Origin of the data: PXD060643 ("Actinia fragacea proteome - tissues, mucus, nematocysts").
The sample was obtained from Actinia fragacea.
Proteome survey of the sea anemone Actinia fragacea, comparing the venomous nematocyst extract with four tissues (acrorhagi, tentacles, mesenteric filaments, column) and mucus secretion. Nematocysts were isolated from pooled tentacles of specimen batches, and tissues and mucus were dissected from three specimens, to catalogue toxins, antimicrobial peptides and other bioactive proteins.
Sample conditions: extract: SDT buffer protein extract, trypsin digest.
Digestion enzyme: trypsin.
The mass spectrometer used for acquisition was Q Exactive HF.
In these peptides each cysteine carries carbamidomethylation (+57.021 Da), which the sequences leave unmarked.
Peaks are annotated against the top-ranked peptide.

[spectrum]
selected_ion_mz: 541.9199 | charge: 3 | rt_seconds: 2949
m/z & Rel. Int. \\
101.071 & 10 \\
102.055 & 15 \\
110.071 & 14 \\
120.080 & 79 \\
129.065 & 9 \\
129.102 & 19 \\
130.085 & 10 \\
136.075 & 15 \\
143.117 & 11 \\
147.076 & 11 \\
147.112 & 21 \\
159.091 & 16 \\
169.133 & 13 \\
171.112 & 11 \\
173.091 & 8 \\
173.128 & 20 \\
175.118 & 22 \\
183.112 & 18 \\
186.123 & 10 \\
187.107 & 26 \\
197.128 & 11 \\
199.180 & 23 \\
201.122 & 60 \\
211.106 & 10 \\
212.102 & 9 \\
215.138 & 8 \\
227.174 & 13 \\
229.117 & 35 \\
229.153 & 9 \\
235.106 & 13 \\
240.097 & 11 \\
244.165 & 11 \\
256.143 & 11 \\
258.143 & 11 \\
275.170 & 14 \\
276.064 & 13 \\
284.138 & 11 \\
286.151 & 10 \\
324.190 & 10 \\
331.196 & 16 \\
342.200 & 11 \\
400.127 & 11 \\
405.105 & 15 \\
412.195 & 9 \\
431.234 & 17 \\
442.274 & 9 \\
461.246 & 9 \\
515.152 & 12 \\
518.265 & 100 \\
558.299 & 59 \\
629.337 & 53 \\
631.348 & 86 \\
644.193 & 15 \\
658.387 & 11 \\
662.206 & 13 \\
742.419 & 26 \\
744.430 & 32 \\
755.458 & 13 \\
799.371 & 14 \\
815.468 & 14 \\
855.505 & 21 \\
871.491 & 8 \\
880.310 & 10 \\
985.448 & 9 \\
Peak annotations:
- 175.118: y1
- 431.234: y3
- 518.265: y4
- 631.348: y5
- 744.430: y6
- 815.468: y7
- 662.206: b5
- 880.310: b7
- 286.151: y2-NH3
- 240.097: b2-H2O
- 400.127: b3-H2O
- 515.152: b4-H2O
- 644.193: b5-H2O
- 102.055: a1
- 405.105: internal CDE
- 101.071: Q immonium
- 120.080: F immonium
Interpretation: EQCDEFALLSQQR (0.99)
PTMs: only the fixed ones
Elemental formula: C67H106N20O25S
Precursor error: +1.2 ppm
Neutral mass: 1622.738 Da
Order not fixed by the main ion series: E1-E5